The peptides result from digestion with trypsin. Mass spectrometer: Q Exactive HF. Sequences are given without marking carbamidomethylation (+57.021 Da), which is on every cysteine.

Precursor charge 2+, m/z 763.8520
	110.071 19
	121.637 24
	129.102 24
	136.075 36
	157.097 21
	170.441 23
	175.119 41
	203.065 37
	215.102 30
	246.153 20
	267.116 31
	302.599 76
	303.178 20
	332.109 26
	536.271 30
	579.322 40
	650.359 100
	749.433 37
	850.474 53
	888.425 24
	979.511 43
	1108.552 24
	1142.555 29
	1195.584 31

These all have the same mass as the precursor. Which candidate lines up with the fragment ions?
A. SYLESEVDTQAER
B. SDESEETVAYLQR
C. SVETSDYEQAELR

B, i.e. SDESEETVAYLQR.

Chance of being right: 99%
Assignments:
Imm-Y: 136.08
y1: 175.12
b2: 203.07
y2: 303.18
b3: 332.11
y4: 579.32
y5: 650.36
y6: 749.43
y7: 850.47
y8: 979.51
y9: 1108.55
y10: 1195.58